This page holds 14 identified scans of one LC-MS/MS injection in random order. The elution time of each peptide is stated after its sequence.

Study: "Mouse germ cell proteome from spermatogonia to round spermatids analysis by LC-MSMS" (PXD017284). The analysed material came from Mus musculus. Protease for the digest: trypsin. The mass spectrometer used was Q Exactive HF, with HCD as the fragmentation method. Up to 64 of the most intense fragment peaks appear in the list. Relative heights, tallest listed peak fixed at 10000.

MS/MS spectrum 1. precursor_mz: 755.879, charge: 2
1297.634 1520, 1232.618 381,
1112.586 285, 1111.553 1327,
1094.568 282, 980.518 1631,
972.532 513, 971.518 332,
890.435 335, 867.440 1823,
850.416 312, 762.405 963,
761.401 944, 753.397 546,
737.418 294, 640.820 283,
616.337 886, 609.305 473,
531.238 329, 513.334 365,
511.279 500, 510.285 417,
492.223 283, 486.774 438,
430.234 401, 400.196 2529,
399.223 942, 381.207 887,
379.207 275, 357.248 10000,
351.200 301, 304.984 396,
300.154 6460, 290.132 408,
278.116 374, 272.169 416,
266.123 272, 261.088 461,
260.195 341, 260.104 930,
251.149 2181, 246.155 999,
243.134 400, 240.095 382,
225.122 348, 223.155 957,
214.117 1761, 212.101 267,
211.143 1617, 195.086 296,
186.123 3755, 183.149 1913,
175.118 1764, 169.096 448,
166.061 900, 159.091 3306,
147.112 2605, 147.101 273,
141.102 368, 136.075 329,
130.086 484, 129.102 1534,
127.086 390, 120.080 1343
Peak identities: 175.12 -> y1; 246.16 -> y2; 616.34 -> y5; 753.40 -> y6; 867.44 -> y7; 980.52 -> y8; 1111.55 -> y9; 1297.63 -> y10; 214.12 -> b2; 400.20 -> b3; 531.24 -> b4; 850.42 -> y7-NH3; 186.12 -> a2; 379.21 -> HLQ internal; 159.09 -> W immonium
Peptide candidates:
1. NVWMINHLQEAR, 0.99
tR = 54.9 min

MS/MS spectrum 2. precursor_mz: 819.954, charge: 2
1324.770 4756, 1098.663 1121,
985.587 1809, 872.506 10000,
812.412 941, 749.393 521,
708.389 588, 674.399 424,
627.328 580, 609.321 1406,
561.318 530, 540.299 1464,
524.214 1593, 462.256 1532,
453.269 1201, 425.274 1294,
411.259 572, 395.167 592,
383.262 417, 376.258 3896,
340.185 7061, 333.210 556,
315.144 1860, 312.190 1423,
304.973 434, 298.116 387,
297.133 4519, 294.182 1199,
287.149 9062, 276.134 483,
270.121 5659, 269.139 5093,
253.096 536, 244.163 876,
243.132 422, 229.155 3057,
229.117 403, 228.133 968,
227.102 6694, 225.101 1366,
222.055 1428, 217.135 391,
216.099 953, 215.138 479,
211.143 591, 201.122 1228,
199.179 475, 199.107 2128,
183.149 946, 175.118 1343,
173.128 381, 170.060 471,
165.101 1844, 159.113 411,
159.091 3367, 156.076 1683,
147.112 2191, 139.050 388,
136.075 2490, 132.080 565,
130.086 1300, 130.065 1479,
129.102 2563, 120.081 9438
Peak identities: 147.11 -> y1; 333.21 -> y3; 462.26 -> y4; 561.32 -> y5; 674.40 -> y6; 872.51 -> y8; 985.59 -> y9; 1098.66 -> y10; 1324.77 -> y12; 315.14 -> b2; 129.10 -> y1-H2O; 130.09 -> y1-NH3; 229.16 -> y2-NH3; 297.13 -> b2-H2O; 298.12 -> b2-NH3; 395.17 -> b3-NH3; 524.21 -> b4-NH3; 749.39 -> b6-H2O; 287.15 -> a2; 294.18 -> IPT-H2O internal; 312.19 -> IPT internal; 340.19 -> PEL internal; 411.26 -> PTLV internal; 425.27 -> LIPT internal; 453.27 -> PELI internal; 540.30 -> PTLVE internal; 627.33 -> PTLVES internal; 159.09 -> W immonium
Peptide candidates:
1. QWPELIPTLVESVK, 0.99
tR = 84.0 min

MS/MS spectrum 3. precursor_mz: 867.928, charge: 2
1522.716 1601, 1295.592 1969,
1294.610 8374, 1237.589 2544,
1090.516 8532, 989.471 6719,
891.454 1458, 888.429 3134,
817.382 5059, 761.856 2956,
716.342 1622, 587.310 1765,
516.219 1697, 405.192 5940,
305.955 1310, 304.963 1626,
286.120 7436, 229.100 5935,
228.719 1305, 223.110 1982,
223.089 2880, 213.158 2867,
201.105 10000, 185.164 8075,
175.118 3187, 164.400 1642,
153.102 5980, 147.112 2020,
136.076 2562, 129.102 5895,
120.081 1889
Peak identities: 175.12 -> y1; 587.31 -> y4; 716.34 -> y5; 817.38 -> y6; 888.43 -> y7; 989.47 -> y8; 1090.52 -> y9; 1237.59 -> y10; 1294.61 -> y11; 1522.72 -> y13; 761.86 -> y13++; 213.16 -> b2; 185.16 -> a2; 201.11 -> PM-CO internal; 229.10 -> PM internal; 286.12 -> PMG internal; 120.08 -> F immonium
Peptide candidates:
1. LVPMGFTTATEFHQR, 0.99
tR = 59.5 min

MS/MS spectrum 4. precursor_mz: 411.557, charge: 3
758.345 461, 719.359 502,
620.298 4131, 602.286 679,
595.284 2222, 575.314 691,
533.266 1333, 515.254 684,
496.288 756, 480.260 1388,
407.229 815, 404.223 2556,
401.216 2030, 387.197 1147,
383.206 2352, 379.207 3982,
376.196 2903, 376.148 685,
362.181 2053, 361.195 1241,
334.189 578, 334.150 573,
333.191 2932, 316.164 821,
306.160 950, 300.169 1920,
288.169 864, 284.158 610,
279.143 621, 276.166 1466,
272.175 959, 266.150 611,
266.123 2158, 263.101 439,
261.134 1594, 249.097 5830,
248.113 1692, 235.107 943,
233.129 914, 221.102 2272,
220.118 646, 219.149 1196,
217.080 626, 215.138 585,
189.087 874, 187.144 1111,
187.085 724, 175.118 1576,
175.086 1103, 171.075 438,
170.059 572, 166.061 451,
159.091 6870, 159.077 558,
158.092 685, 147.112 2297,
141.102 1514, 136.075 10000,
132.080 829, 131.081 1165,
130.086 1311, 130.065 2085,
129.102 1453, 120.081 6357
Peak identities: 175.12 -> y1; 276.17 -> y2; 404.22 -> y3; 533.27 -> y4; 620.30 -> y5; 719.36 -> y6; 300.17 -> b2; 401.22 -> b3; 158.09 -> y1-NH3; 387.20 -> y3-NH3; 515.25 -> y4-H2O; 602.29 -> y5-H2O; 383.21 -> b3-H2O; 496.29 -> b4-H2O; 272.18 -> a2; 159.09 -> W immonium
Peptide candidates:
1. LWTLVSEQTR, 0.99
Probably mixed in: QHIPYDFWK (3+, m/z 411.87): 147.11 -> y1; 266.12 -> b2; 333.19 -> y2; 379.21 -> b3; 480.26 -> y3; 595.28 -> y4; 758.35 -> y5
tR = 60.0 min

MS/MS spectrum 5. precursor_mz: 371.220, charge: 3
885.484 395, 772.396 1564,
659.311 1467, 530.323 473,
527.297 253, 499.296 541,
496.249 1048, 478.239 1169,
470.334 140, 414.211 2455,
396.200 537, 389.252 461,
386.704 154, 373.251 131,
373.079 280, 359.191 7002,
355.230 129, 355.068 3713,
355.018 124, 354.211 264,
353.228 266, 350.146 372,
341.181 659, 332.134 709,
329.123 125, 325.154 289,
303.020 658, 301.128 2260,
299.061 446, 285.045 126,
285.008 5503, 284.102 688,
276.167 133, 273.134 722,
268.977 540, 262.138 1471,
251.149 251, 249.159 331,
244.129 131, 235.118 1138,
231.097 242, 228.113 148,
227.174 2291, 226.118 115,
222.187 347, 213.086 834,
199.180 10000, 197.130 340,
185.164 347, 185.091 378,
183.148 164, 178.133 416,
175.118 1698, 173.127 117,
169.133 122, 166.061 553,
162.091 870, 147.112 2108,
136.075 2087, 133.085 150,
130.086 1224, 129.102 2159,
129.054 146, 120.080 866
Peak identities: 147.11 -> y1; 262.14 -> y2; 359.19 -> y3; 496.25 -> y4; 659.31 -> y5; 772.40 -> y6; 386.70 -> y6++; 885.48 -> y7; 227.17 -> b2; 129.10 -> y1-H2O; 130.09 -> y1-NH3; 244.13 -> y2-H2O; 341.18 -> y3-H2O; 478.24 -> y4-H2O; 199.18 -> a2; 185.09 -> PD-CO internal; 213.09 -> PD internal; 235.12 -> HP internal; 273.13 -> YH-CO internal; 301.13 -> YH internal; 350.15 -> HPD internal; 414.21 -> LYH internal; 527.30 -> LLYH internal; 136.08 -> Y immonium
Peptide candidates:
1. LILLYHPDK, 0.99
tR = 50.8 min

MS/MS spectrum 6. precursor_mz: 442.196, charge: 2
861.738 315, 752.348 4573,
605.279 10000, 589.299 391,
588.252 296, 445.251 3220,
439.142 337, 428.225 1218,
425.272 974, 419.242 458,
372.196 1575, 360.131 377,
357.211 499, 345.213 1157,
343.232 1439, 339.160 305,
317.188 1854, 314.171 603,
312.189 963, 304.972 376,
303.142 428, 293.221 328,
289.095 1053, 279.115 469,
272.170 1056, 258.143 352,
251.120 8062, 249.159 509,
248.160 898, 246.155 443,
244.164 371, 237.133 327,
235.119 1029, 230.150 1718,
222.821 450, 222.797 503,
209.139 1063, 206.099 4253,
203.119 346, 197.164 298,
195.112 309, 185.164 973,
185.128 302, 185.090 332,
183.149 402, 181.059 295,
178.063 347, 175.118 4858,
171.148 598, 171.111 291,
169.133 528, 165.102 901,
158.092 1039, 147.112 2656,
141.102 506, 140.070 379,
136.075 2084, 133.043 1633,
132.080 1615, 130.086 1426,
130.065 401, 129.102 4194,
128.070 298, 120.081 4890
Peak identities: 175.12 -> y1; 246.16 -> y2; 317.19 -> y3; 445.25 -> y4; 605.28 -> y5; 303.14 -> y5++; 752.35 -> y6; 279.12 -> b2; 439.14 -> b3; 158.09 -> y1-NH3; 428.23 -> y4-NH3; 588.25 -> y5-NH3; 251.12 -> a2; 289.10 -> C[+57.0215]Q internal; 360.13 -> C[+57.0215]QA internal; 120.08 -> F immonium; 133.04 -> C(cam) immonium
Peptide candidates:
1. MFC[+57.0215]QAAR, 0.99
tR = 21.7 min

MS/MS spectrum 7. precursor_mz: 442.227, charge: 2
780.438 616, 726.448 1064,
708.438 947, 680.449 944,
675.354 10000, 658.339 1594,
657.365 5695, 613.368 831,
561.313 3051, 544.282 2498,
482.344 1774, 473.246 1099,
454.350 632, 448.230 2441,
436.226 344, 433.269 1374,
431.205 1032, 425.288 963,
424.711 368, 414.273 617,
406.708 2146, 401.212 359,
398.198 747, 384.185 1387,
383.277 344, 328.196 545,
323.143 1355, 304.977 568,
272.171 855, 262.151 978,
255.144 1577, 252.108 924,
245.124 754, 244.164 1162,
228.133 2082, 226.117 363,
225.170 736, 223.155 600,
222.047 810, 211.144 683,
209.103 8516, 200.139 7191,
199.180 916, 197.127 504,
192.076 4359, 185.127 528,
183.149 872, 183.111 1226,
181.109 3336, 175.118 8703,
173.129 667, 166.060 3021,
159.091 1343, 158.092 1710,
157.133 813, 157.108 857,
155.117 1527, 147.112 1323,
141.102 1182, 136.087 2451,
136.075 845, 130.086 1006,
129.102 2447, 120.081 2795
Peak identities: 175.12 -> y1; 262.15 -> y2; 448.23 -> y3; 561.31 -> y4; 675.35 -> y5; 406.71 -> y6++; 209.10 -> b2; 323.14 -> b3; 436.23 -> b4; 157.11 -> y1-H2O; 158.09 -> y1-NH3; 245.12 -> y2-NH3; 431.21 -> y3-NH3; 544.28 -> y4-NH3; 398.20 -> y6-NH3++; 181.11 -> a2; 200.14 -> NI-CO internal; 228.13 -> NI internal; 252.11 -> HN internal; 159.09 -> W immonium
Peptide candidates:
1. AHNIWSR, 0.99
Probably mixed in: RLIVPER (2+, m/z 441.78): 383.28 -> b3; 401.21 -> y3; 482.34 -> b4; 613.37 -> y5; 708.44 -> b6; 726.45 -> y6
tR = 25.2 min

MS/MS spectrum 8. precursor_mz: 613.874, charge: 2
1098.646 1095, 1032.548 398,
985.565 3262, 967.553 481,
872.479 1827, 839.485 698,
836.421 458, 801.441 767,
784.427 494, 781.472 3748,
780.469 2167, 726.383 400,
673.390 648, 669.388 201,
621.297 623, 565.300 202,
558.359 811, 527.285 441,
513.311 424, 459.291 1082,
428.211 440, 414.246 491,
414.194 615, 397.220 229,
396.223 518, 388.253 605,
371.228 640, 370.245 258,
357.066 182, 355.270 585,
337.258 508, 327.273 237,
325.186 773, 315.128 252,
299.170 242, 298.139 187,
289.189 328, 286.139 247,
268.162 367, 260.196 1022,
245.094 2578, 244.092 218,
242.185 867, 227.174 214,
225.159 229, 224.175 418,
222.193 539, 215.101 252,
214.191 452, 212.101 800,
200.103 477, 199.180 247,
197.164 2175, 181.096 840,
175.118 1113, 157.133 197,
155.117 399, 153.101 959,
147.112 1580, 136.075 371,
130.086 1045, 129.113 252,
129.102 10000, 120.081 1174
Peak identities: 147.11 -> y1; 260.20 -> y2; 388.25 -> y3; 459.29 -> y4; 558.36 -> y5; 673.39 -> y6; 801.44 -> y7; 872.48 -> y8; 985.57 -> y9; 1098.65 -> y10; 242.19 -> b2; 355.27 -> b3; 669.39 -> b6; 967.55 -> b9; 129.10 -> y1-H2O; 130.09 -> y1-NH3; 370.25 -> y3-H2O; 371.23 -> y3-NH3; 224.18 -> b2-H2O; 225.16 -> b2-NH3; 337.26 -> b3-H2O; 214.19 -> a2; 327.27 -> a3; 286.14 -> DVA internal; 299.17 -> VAQ internal; 315.13 -> AQD internal; 414.19 -> AQDV internal; 428.21 -> LAQD internal
Peptide candidates:
1. KILAQDVAQLK, 0.99
tR = 40.7 min

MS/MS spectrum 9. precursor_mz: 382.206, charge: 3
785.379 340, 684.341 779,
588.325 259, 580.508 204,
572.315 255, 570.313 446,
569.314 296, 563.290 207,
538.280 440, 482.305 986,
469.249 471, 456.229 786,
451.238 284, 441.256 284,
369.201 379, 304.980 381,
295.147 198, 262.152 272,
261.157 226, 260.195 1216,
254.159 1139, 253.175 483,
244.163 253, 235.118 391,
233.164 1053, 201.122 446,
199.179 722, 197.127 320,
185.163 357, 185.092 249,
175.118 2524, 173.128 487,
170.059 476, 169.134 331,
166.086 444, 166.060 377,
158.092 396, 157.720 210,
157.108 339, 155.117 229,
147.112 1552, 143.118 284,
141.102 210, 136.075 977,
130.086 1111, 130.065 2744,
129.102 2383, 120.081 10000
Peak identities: 175.12 -> y1; 369.20 -> y3; 456.23 -> y4; 569.31 -> y5; 684.34 -> y6; 785.38 -> y7; 261.16 -> b2; 157.11 -> y1-H2O; 158.09 -> y1-NH3; 295.15 -> y2-NH3; 233.16 -> a2; 173.13 -> VT-CO internal; 201.12 -> VT internal; 120.08 -> F immonium
Peptide candidates:
1. FIVTDLSGHR, 0.99
tR = 45.7 min

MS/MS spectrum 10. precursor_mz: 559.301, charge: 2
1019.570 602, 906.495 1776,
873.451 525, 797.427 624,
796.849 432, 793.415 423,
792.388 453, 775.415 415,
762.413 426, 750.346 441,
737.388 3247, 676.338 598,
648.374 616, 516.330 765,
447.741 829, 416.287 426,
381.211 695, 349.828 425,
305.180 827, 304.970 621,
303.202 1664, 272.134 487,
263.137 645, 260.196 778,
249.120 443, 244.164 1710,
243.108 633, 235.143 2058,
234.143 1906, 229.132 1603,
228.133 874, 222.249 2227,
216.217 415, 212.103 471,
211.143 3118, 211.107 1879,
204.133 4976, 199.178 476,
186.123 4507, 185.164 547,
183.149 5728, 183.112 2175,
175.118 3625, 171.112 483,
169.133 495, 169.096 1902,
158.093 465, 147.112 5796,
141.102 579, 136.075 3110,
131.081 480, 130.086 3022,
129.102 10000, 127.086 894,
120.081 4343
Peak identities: 147.11 -> y1; 204.13 -> y2; 303.20 -> y3; 416.29 -> y4; 648.37 -> y6; 762.41 -> y7; 228.13 -> b2; 129.10 -> y1-H2O; 130.09 -> y1-NH3; 186.12 -> y2-H2O; 873.45 -> y8-NH3; 211.11 -> b2-NH3
Peptide candidates:
1. LNQNTMLVGK, 0.99
tR = 34.2 min

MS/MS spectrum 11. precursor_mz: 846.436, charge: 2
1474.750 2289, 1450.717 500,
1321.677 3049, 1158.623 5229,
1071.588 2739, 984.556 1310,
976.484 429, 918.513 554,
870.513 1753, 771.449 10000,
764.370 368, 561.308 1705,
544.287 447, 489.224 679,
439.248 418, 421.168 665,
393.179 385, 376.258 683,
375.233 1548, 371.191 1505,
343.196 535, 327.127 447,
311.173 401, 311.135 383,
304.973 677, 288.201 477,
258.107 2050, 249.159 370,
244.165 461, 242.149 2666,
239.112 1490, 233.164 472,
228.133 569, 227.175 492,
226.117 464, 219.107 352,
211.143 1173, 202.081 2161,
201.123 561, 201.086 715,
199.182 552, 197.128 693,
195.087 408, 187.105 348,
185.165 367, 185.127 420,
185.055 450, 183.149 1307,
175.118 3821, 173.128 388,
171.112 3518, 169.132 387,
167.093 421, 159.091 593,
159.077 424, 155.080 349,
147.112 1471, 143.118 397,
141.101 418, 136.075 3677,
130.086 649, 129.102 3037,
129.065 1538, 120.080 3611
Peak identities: 175.12 -> y1; 288.20 -> y2; 375.23 -> y3; 561.31 -> y4; 771.45 -> y6; 870.51 -> y7; 984.56 -> y8; 1071.59 -> y9; 1158.62 -> y10; 1321.68 -> y11; 1450.72 -> y12; 171.11 -> b2; 242.15 -> b3; 371.19 -> b4; 544.29 -> y4-NH3; 143.12 -> a2; 343.20 -> a4; 129.07 -> GA internal; 169.13 -> VP-CO internal; 173.13 -> SL-CO internal; 183.15 -> PI-CO internal; 197.13 -> VP internal; 201.09 -> AE internal; 201.12 -> SL internal; 202.08 -> SN internal; 211.14 -> PI internal; 258.11 -> GAE internal; 421.17 -> GAEY internal; 136.08 -> Y immonium; 159.09 -> W immonium
Peptide candidates:
1. IGAEYSSNVPIWSLR, 0.99
tR = 75.0 min

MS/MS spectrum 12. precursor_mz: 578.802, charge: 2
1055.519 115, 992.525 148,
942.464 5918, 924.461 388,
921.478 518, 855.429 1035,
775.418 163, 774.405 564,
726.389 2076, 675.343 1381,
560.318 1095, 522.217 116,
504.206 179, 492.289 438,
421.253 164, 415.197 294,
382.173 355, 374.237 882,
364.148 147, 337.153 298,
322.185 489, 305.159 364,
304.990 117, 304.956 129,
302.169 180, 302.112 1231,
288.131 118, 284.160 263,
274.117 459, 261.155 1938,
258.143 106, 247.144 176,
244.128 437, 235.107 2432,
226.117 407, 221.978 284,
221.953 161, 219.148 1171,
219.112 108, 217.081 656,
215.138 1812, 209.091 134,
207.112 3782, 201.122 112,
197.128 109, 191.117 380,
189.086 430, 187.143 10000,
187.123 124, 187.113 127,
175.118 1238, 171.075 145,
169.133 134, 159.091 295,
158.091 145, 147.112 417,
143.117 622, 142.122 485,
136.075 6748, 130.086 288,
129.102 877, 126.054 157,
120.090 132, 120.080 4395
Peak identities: 175.12 -> y1; 322.19 -> y2; 421.25 -> y3; 492.29 -> y4; 726.39 -> y6; 855.43 -> y7; 942.46 -> y8; 215.14 -> b2; 302.17 -> b3; 158.09 -> y1-NH3; 305.16 -> y2-NH3; 197.13 -> b2-H2O; 284.16 -> b3-H2O; 187.14 -> a2; 189.09 -> SE-CO internal; 201.12 -> LS internal; 207.11 -> FS-CO internal; 217.08 -> SE internal; 219.15 -> VF-CO internal; 235.11 -> FS internal; 247.14 -> VF internal; 258.14 -> SAV internal; 364.15 -> SEF internal; 120.08 -> F immonium
Peptide candidates:
1. TLSEFSAVFR, 0.99
tR = 70.6 min

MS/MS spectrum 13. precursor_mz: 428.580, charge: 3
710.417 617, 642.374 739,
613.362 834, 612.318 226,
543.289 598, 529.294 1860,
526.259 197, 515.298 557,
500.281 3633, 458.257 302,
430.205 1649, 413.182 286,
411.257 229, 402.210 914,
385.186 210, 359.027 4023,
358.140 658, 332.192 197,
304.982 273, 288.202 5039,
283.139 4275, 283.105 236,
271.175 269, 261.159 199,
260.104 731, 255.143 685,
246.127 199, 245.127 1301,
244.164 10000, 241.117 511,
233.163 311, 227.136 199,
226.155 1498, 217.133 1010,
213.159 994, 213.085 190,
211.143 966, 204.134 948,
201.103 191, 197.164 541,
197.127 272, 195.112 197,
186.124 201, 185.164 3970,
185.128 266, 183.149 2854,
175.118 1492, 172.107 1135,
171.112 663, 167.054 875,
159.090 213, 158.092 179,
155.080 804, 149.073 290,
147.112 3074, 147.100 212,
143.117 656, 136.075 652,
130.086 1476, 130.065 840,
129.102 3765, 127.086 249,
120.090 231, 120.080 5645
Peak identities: 147.11 -> y1; 244.16 -> y2; 458.26 -> y4; 529.29 -> y5; 213.16 -> b2; 129.10 -> y1-H2O; 130.09 -> y1-NH3; 226.16 -> y2-H2O; 227.14 -> y2-NH3; 185.16 -> a2; 283.14 -> PGQ internal; 332.19 -> FLA internal; 430.21 -> PGQF internal; 543.29 -> PGQFL internal; 120.08 -> F immonium
Peptide candidates:
1. IVPGQFLAVDPK, 0.98
tR = 64.6 min

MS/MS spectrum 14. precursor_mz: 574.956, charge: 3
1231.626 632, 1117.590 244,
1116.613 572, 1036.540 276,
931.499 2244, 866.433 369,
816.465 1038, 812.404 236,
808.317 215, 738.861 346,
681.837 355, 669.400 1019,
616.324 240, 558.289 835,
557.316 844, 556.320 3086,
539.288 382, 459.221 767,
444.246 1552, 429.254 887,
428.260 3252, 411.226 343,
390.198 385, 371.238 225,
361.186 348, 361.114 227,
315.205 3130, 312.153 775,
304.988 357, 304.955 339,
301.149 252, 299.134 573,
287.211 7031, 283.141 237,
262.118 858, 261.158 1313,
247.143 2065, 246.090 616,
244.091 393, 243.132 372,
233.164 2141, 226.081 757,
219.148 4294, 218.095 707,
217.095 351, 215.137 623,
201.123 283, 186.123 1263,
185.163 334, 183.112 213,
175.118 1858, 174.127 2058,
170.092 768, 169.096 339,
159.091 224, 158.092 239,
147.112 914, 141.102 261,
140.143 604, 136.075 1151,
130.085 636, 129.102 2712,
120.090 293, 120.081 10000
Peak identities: 175.12 -> y1; 371.24 -> y3; 186.12 -> y3++; 428.26 -> y4; 556.32 -> y5; 669.40 -> y6; 816.47 -> y7; 931.50 -> y8; 1116.61 -> y10; 1231.63 -> y11; 616.32 -> y11++; 681.84 -> y12++; 738.86 -> y13++; 812.40 -> y14++; 247.14 -> b2; 361.19 -> b3; 158.09 -> y1-NH3; 539.29 -> y5-NH3; 219.15 -> a2; 218.10 -> NM-CO internal; 233.16 -> FI-CO internal; 246.09 -> NM internal; 261.16 -> FI internal; 262.12 -> FN internal; 283.14 -> QGP internal; 301.15 -> DGK internal; 361.11 -> NMD internal; 120.08 -> F immonium
Peptide candidates:
1. VFNMDGKDFIQGPVR, 0.99
tR = 61.7 min